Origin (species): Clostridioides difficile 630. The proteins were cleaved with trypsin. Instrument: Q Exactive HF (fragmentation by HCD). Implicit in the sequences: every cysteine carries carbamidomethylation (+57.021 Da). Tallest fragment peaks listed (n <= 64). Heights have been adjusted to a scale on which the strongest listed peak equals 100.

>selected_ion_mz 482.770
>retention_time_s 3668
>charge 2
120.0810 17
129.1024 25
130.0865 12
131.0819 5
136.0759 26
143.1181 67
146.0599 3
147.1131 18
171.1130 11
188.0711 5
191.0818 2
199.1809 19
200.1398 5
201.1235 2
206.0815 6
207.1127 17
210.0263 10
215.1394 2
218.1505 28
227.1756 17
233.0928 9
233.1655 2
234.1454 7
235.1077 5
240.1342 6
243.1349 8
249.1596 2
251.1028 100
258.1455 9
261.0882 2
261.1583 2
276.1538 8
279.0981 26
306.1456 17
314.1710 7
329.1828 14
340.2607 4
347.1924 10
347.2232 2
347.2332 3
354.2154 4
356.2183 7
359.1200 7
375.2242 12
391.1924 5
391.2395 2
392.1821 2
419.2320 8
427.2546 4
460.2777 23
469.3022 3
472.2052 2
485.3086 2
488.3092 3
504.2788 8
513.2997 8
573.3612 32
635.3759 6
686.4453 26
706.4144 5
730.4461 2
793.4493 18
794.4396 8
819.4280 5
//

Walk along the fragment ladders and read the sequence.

The precursor ion (m/z 482.770, charge 2+) has a neutral mass of 963.525 Da.

The y ladder begins at 19.018 (water plus a proton) and is read from the C-terminus:
y1 147.1131: +128.0953 = K
y2 218.1505: +71.0374 = A
y3 347.1924: +129.0419 = E
y4 460.2777: +113.0853 = L/I
y5 573.3612: +113.0835 = L/I
y6 686.4453: +113.0841 = L/I
Step from the final y ion to the whole peptide (MH+): 278.09 = a gap that could be D + Y, or M + M(+15.99)

b series (read from the N-terminus; start 1.007, a proton):
b2 279.0981: +278.0908 = a gap that could be D + Y, or F + M, or M + M(+15.99)
b3 392.1821: +113.0840 = L/I

Partial sequence: [gap 278.0908]LLLEAK. Read L as L or I.

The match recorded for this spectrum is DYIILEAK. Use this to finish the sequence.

278.0908: DY, 278.090 by calculation
Its calculated mass is 963.528 Da, and the precursor gives 963.525.

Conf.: 0.99
Fragment assignments:
129.1024  y1-H2O
130.0865  y1-NH3
136.0759  Y immonium
147.1131  y1
199.1809  internal II-CO
200.1398  y2-H2O
201.1235  y2-NH3
215.1394  internal LE-CO
218.1505  y2
227.1756  internal II
243.1349  internal LE
251.1028  a2
261.0882  b2-H2O
279.0981  b2
314.1710  internal LEA
329.1828  y3-H2O
340.2607  internal IIL
347.1924  y3
356.2183  internal ILE
392.1821  b3
427.2546  internal ILEA
460.2777  y4
469.3022  internal IILE
573.3612  y5
686.4453  y6